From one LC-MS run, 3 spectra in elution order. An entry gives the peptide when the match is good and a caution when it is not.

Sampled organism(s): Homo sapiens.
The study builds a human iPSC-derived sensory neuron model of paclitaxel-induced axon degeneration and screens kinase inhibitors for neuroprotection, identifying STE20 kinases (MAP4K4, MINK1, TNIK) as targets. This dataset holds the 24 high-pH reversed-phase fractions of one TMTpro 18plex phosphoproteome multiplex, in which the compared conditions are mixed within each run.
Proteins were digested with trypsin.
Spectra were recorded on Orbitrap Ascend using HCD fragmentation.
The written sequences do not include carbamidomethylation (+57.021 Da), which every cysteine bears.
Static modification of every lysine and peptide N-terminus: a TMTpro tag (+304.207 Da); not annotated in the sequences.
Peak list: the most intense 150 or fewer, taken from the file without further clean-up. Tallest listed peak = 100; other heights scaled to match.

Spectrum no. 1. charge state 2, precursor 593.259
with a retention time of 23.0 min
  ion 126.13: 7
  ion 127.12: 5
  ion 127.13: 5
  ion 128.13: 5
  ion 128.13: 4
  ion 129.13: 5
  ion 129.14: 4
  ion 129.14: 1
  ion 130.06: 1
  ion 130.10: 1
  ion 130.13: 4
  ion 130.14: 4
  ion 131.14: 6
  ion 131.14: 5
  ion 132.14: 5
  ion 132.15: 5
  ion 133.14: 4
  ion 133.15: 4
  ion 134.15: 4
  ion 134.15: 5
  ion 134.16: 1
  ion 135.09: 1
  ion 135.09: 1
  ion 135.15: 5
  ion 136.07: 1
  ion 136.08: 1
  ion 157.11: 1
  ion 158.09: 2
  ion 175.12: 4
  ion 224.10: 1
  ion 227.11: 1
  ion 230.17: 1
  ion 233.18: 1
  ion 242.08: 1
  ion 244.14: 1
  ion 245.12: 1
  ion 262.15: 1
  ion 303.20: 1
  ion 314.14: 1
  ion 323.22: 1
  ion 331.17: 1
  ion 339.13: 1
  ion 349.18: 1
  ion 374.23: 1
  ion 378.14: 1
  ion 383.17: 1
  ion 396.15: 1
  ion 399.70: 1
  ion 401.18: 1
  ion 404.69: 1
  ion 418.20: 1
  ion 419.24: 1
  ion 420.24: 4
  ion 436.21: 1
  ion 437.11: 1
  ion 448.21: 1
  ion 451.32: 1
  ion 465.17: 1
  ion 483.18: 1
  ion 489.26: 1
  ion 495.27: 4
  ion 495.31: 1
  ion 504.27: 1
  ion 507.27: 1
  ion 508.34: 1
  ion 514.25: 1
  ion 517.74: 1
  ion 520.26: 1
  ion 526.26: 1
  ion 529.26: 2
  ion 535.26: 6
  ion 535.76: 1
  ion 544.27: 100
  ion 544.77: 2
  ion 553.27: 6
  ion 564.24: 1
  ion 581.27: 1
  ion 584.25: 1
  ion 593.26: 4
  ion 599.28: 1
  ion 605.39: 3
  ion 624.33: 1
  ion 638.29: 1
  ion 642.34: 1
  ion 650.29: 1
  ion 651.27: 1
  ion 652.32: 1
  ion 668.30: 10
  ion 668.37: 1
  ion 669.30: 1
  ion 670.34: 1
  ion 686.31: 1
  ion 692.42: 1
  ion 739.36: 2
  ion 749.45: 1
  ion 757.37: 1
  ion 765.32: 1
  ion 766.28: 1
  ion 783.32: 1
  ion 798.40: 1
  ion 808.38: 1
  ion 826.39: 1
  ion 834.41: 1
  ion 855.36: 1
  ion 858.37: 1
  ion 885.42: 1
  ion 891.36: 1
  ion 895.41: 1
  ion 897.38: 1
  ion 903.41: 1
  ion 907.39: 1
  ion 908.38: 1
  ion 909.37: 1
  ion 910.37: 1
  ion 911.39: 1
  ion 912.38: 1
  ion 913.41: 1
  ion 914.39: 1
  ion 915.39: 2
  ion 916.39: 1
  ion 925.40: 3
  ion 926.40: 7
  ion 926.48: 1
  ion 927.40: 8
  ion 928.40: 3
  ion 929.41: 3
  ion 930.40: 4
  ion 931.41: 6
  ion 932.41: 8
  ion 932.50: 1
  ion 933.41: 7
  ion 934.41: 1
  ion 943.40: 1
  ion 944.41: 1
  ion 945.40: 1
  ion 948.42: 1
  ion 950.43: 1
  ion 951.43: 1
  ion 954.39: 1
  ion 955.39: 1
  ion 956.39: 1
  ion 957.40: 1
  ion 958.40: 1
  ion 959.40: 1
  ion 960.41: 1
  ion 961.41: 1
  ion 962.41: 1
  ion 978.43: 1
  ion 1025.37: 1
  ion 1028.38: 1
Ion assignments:
| m/z | ion |
|---|---|
| 175.12 | y1 +R |
| 262.15 | y2 +S |
| 349.18 | y3 +S |
| 766.28 | y6 +SYS[Phospho] |
| 420.24 | b1 +D |
| 507.27 | b2 +S |
| 670.34 | b3 +Y |
| 157.11 | y1-H2O |
| 158.09 | y1-NH3 |
| 244.14 | y2-H2O |
| 245.12 | y2-NH3 |
| 331.17 | y3-H2O |
| 418.20 | y4-H3PO4 |
| 581.27 | y5-H3PO4 |
| 668.30 | y6-H3PO4 |
| 489.26 | b2-H2O |
| 652.32 | b3-H2O |
| 739.36 | b4-H3PO4 |
| 826.39 | b5-H3PO4 |
| 913.41 | b6-H3PO4 |
| 642.34 | a3 |
| 544.27 | precursor-H3PO4 2+ |
| 584.25 | precursor-H2O 2+ |
| 593.26 | precursor 2+ |
| 136.08 | immonium Y |
| 126.13 | reporter ion |
| 127.12 | reporter ion |
| 127.13 | reporter ion |
| 128.13 | reporter ion |
| 128.13 | reporter ion |
| 129.13 | reporter ion |
| 129.14 | reporter ion |
| 129.14 | reporter ion |
| 130.13 | reporter ion |
| 130.14 | reporter ion |
| 131.14 | reporter ion |
| 131.14 | reporter ion |
| 132.14 | reporter ion |
| 132.15 | reporter ion |
| 133.14 | reporter ion |
| 133.15 | reporter ion |
| 134.15 | reporter ion |
| 134.15 | reporter ion |
| 134.16 | reporter ion |
| 135.15 | reporter ion |
| 544.77 | precursor-H3PO4 2+ iso1 |
| 669.30 | y6-H3PO4 iso1 |
Interpretation: DSYS[Phospho]SSR (0.60); DS[Phospho]YSSSR (0.35)

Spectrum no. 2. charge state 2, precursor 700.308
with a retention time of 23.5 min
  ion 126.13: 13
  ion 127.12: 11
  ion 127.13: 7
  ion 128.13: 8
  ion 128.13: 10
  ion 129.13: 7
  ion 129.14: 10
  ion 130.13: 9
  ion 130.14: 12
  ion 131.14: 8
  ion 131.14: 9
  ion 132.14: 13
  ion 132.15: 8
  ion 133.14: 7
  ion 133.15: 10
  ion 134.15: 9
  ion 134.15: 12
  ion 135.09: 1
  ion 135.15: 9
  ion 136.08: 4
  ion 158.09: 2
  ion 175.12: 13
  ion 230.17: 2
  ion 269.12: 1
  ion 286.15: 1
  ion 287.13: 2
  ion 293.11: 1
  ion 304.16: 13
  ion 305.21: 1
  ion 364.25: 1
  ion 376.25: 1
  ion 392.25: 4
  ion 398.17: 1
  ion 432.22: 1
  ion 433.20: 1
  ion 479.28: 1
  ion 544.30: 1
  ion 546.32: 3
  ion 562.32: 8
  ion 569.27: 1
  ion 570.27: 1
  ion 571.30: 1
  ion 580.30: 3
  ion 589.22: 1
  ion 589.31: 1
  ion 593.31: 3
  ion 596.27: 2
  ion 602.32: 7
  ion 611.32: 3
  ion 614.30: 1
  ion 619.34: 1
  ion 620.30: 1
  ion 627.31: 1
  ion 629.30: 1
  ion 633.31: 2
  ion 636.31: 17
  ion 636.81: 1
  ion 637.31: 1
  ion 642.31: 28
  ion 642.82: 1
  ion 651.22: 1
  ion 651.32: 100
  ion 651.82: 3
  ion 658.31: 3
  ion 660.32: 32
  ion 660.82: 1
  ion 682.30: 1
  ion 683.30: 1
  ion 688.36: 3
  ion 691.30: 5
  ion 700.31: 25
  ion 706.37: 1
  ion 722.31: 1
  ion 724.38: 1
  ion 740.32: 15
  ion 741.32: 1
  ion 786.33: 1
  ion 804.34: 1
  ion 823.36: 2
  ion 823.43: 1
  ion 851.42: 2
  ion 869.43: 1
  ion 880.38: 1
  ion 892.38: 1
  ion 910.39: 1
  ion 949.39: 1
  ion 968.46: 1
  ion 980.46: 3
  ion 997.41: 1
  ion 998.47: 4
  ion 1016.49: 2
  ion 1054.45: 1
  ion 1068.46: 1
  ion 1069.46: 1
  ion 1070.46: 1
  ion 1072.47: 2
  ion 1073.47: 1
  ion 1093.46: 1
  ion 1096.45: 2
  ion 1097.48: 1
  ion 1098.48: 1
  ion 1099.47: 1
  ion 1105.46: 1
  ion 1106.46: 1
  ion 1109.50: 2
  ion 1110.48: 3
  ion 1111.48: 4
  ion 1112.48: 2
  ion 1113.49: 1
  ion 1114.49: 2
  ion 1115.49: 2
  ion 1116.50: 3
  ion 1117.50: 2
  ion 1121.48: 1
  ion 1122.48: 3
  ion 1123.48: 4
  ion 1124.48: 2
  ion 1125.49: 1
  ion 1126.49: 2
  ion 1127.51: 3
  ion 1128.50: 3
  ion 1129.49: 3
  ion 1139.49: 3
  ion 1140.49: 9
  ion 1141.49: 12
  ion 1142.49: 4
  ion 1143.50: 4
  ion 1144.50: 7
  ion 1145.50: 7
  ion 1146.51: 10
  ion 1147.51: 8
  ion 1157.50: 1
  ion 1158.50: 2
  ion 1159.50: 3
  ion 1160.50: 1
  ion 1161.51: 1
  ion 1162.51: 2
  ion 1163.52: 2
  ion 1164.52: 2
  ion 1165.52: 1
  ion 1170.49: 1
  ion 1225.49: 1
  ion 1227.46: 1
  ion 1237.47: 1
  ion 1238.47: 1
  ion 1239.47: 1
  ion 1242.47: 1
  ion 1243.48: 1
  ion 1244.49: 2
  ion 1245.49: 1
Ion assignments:
| m/z | ion |
|---|---|
| 175.12 | y1 +R |
| 304.16 | y2 +E |
| 433.20 | y3 +E |
| 596.27 | y4 +Y |
| 683.30 | y5 +S |
| 740.32 | y6 +G |
| 392.25 | b1 +S |
| 479.28 | b2 +S |
| 804.34 | b5 +T[Phospho]GS |
| 1096.45 | b7 +YE |
| 1225.49 | b8 +E |
| 158.09 | y1-NH3 |
| 286.15 | y2-H2O |
| 287.13 | y2-NH3 |
| 722.31 | y6-H2O |
| 823.36 | y7-H3PO4 |
| 910.39 | y8-H3PO4 |
| 562.32 | b3-H3PO4 |
| 619.34 | b4-H3PO4 |
| 706.37 | b5-H3PO4 |
| 786.33 | b5-H2O |
| 869.43 | b6-H3PO4 |
| 949.39 | b6-H2O |
| 998.47 | b7-H3PO4 |
| 1127.51 | b8-H3PO4 |
| 364.25 | a1 |
| 1068.46 | a7 |
| 651.32 | precursor-H3PO4 2+ |
| 691.30 | precursor-H2O 2+ |
| 700.31 | precursor 2+ |
| 293.11 | YE internal |
| 136.08 | immonium Y |
| 305.21 | intact tag |
| 126.13 | reporter ion |
| 127.12 | reporter ion |
| 127.13 | reporter ion |
| 128.13 | reporter ion |
| 128.13 | reporter ion |
| 129.13 | reporter ion |
| 129.14 | reporter ion |
| 130.13 | reporter ion |
| 130.14 | reporter ion |
| 131.14 | reporter ion |
| 131.14 | reporter ion |
| 132.14 | reporter ion |
| 132.15 | reporter ion |
| 133.14 | reporter ion |
| 133.15 | reporter ion |
| 134.15 | reporter ion |
| 134.15 | reporter ion |
| 135.15 | reporter ion |
| 651.82 | precursor-H3PO4 2+ iso1 |
| 741.32 | y6 iso1 |
Interpretation: SST[Phospho]GSYEER (0.98)
Formula: C48[13C]7H88N13[15N]2O25P; Cleavages seen: 8 of 8; Protein: Fasciculation and elongation protein zeta-2 (FEZ2, Q9UHY8); Residues: 204-212

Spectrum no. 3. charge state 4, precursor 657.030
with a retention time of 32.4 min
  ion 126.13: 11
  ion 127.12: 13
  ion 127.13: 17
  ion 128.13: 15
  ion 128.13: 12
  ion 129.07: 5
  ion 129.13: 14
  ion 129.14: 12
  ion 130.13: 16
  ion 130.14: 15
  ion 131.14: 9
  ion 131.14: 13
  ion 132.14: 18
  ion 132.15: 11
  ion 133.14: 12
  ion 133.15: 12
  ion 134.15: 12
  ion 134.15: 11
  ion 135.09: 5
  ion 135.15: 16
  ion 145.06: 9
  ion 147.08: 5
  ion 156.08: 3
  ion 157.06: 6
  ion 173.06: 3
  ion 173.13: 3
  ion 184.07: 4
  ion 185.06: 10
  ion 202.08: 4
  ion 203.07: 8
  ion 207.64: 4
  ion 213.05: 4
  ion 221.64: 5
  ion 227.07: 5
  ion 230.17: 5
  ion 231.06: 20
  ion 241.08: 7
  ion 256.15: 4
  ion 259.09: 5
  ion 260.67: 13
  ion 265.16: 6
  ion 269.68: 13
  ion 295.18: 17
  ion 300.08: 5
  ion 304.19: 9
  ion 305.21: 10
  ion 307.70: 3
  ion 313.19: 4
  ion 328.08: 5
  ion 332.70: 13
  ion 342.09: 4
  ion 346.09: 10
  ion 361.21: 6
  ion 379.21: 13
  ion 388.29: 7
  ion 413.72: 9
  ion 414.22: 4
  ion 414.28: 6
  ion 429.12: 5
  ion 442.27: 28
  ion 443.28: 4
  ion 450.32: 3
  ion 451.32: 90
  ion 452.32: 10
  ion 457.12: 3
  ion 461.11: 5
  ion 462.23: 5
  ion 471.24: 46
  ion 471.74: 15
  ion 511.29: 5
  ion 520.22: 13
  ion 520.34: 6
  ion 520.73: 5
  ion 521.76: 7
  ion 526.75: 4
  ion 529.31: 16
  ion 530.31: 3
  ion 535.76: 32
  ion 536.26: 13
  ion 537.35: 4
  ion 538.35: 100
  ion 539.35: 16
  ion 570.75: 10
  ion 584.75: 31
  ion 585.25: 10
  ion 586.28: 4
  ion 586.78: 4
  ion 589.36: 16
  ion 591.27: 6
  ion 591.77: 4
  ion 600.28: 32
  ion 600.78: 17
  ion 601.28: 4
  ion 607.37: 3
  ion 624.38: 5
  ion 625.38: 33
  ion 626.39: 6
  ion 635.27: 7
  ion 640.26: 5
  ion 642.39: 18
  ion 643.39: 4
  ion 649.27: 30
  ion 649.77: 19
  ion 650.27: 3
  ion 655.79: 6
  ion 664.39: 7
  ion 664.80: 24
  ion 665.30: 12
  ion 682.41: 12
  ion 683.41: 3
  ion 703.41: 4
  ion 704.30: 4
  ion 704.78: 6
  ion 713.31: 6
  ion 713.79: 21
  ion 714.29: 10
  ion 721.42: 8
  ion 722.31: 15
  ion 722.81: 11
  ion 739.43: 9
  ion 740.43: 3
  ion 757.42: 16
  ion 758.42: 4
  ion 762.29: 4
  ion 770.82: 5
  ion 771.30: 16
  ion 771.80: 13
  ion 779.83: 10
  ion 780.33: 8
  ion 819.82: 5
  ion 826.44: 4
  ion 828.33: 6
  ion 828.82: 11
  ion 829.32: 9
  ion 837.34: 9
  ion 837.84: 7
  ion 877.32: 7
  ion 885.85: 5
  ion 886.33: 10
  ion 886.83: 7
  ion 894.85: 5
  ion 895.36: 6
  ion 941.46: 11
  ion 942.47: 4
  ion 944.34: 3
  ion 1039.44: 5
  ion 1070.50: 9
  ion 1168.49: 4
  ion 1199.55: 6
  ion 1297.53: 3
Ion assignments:
| m/z | ion |
|---|---|
| 451.32 | y1 +K |
| 538.35 | y2 +S |
| 269.68 | y2 2+ |
| 625.38 | y3 +S |
| 313.19 | y3 2+ |
| 682.41 | y4 +G |
| 739.43 | y5 +G |
| 442.27 | b1 +H |
| 221.64 | b1 2+ |
| 529.31 | b2 +S |
| 265.16 | b2 2+ |
| 642.39 | b3 +L |
| 757.42 | b4 +D |
| 379.21 | b4 2+ |
| 1039.44 | b6 +S[Phospho]D |
| 520.22 | b6 2+ |
| 1168.49 | b7 +E |
| 584.75 | b7 2+ |
| 1297.53 | b8 +E |
| 649.27 | b8 2+ |
| 713.79 | b9 2+ +E |
| 771.30 | b10 2+ +D |
| 828.82 | b11 2+ +D |
| 886.33 | b12 2+ +D |
| 520.34 | y2-H2O |
| 260.67 | y2-H2O 2+ |
| 607.37 | y3-H2O |
| 304.19 | y3-H2O 2+ |
| 664.39 | y4-H2O |
| 332.70 | y4-H2O 2+ |
| 721.42 | y5-H2O |
| 361.21 | y5-H2O 2+ |
| 591.27 | y9-H2O 2+ |
| 511.29 | b2-H2O |
| 256.15 | b2-H2O 2+ |
| 624.38 | b3-H2O |
| 826.44 | b5-H3PO4 |
| 413.72 | b5-H3PO4 2+ |
| 941.46 | b6-H3PO4 |
| 471.24 | b6-H3PO4 2+ |
| 1070.50 | b7-H3PO4 |
| 535.76 | b7-H3PO4 2+ |
| 640.26 | b8-H2O 2+ |
| 704.78 | b9-H2O 2+ |
| 722.31 | b10-H3PO4 2+ |
| 762.29 | b10-H2O 2+ |
| 779.83 | b11-H3PO4 2+ |
| 819.82 | b11-H2O 2+ |
| 837.34 | b12-H3PO4 2+ |
| 877.32 | b12-H2O 2+ |
| 894.85 | b13-H3PO4 2+ |
| 414.28 | a1 |
| 145.06 | GS internal |
| 173.06 | DG internal |
| 184.07 | GGS-H2O internal |
| 202.08 | GGS internal |
| 203.07 | DD-CO internal |
| 231.06 | DD internal |
| 241.08 | EE-H2O internal |
| 259.09 | EE internal |
| 346.09 | DDD internal |
| 461.11 | DDDD internal |
| 305.21 | intact tag |
| 126.13 | reporter ion |
| 127.12 | reporter ion |
| 127.13 | reporter ion |
| 128.13 | reporter ion |
| 128.13 | reporter ion |
| 129.13 | reporter ion |
| 129.14 | reporter ion |
| 130.13 | reporter ion |
| 130.14 | reporter ion |
| 131.14 | reporter ion |
| 131.14 | reporter ion |
| 132.14 | reporter ion |
| 132.15 | reporter ion |
| 133.14 | reporter ion |
| 133.15 | reporter ion |
| 134.15 | reporter ion |
| 134.15 | reporter ion |
| 135.15 | reporter ion |
| 414.22 | b5-H3PO4 2+ iso1 |
| 443.28 | b1 iso1 |
| 452.32 | y1 iso1 |
| 471.74 | b6-H3PO4 2+ iso1 |
| 520.73 | b6 2+ iso1 |
| 530.31 | b2 iso1 |
| 536.26 | b7-H3PO4 2+ iso1 |
| 539.35 | y2 iso1 |
| 585.25 | b7 2+ iso1 |
| 591.77 | y9-H2O 2+ iso1 |
| 626.39 | y3 iso1 |
| 643.39 | b3 iso1 |
| 649.77 | b8 2+ iso1 |
| 650.27 | b8 2+ iso2 |
| 683.41 | y4 iso1 |
| 714.29 | b9 2+ iso1 |
| 722.81 | b10-H3PO4 2+ iso1 |
| 740.43 | y5 iso1 |
| 758.42 | b4 iso1 |
| 771.80 | b10 2+ iso1 |
| 780.33 | b11-H3PO4 2+ iso1 |
| 829.32 | b11 2+ iso1 |
| 837.84 | b12-H3PO4 2+ iso1 |
| 886.83 | b12 2+ iso1 |
| 895.36 | b13-H3PO4 2+ iso1 |
| 942.47 | b6-H3PO4 iso1 |
Interpretation: HSLDS[Phospho]DEEEDDDDGGSSK (0.99)
Formula: C89[13C]14H160N23[15N]4O50P; Cleavages seen: 16 of 17; Protein: CD2 antigen cytoplasmic tail-binding protein 2 (CD2BP2, O95400); Residues: 45-62